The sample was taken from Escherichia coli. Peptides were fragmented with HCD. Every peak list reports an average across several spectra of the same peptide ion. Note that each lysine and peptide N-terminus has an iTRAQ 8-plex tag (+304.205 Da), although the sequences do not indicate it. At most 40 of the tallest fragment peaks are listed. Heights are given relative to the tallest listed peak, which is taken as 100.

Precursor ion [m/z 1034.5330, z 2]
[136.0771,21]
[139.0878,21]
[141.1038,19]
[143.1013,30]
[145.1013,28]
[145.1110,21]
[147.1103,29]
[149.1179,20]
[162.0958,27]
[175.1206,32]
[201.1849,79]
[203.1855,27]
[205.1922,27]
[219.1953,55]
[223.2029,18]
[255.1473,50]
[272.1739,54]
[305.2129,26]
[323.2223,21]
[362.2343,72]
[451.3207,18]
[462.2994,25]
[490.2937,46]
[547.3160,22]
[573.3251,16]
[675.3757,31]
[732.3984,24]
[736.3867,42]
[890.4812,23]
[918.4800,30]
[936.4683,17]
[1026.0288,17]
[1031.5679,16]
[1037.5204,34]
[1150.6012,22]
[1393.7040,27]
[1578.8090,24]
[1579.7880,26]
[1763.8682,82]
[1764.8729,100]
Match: GQGQGWITAEYGMLPR
ID confidence: confident
Molecular formula: C85[13C]7H142N25[15N]O26S
Calculated monoisotopic mass: 2067.0514 Da
From protein: Truncated inactive ribonuclease PH (rph, P0CG19)
Stretches of unproven order: A9-E10, G12-L14
Fragment matches: [(175.12, "y1"), (272.17, "y2"), (573.33, "y5"), (736.39, "y6"), (936.47, "y8"), (1037.52, "y9"), (1150.60, "y10"), (1393.70, "y12"), (362.23, "b1"), (490.29, "b2"), (547.32, "b3"), (675.38, "b4"), (732.40, "b5"), (918.48, "b6"), (1031.57, "b7"), (255.15, "y2-NH3"), (462.30, "a2"), (890.48, "a6"), (1026.03, "p-NH3++"), (136.08, "Imm-Y"), (305.21, "intact tag")]